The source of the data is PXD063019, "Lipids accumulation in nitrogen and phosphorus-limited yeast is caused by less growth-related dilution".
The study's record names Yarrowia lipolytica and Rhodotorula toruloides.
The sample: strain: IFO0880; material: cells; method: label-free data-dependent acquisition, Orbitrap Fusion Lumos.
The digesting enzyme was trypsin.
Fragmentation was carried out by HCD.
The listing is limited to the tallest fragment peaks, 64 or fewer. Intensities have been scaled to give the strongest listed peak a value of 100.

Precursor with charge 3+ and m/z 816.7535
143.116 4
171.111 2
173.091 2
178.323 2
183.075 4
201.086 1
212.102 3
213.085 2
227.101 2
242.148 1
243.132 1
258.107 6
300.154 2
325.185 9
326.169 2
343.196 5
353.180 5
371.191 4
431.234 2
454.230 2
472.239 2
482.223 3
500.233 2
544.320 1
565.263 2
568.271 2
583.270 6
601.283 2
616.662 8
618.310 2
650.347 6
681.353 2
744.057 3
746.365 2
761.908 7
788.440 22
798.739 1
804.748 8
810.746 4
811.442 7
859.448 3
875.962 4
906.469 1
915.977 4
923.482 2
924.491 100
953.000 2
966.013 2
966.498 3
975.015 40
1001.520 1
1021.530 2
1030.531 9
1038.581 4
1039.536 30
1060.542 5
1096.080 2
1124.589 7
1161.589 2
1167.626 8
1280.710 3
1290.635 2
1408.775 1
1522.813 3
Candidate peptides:
1. EAGLETPEVNQIELHPFLQQR	99%
Mods: none | Molecular formula: C108H170N30O35 | Monoisotopic mass: 2447.2445 Da | Cleavages seen: 15 of 20 | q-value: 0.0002 | Measured neutral mass: 2447.239 Da
What each peak is:
143.116 4 int. GL-CO
171.111 2 int. GL
173.091 2 a2
178.323 2 ?
183.075 4 b2-H2O
201.086 1 b2
212.102 3 ?
213.085 2 ?
227.101 2 int. PE
242.148 1 int. QI
243.132 1 int. LE
258.107 6 b3
300.154 2 int. GLE
325.185 9 ?
326.169 2 int. PEV
343.196 5 a4
353.180 5 b4-H2O
371.191 4 b4
431.234 2 y3
454.230 2 ?
472.239 2 a5
482.223 3 b5-H2O
500.233 2 b5
544.320 1 y4
565.263 2 ?
568.271 2 int. PEVNQ
583.270 6 b6-H2O
601.283 2 b6
616.662 8 ?
618.310 2 ?
650.347 6 ?
681.353 2 int. PEVNQI
744.057 3 ?
746.365 2 ?
761.908 7 y12^2+
788.440 22 y6
798.739 1 ?
804.748 8 ?
810.746 4 precursor-H2O^3+
811.442 7 y13^2+
859.448 3 ?
875.962 4 y14^2+
906.469 1 ?
915.977 4 y15-NH3^2+
923.482 2 ?
924.491 100 y15^2+
953.000 2 ?
966.013 2 y16-H2O^2+
966.498 3 y16-NH3^2+
975.015 40 y16^2+
1001.520 1 ?
1021.530 2 ?
1030.531 9 y17-H2O^2+
1038.581 4 y8
1039.536 30 y17^2+
1060.542 5 ?
1096.080 2 y18^2+
1124.589 7 y19^2+
1161.589 2 ?
1167.626 8 y9
1280.710 3 y10
1290.635 2 ?
1408.775 1 y11
1522.813 3 y12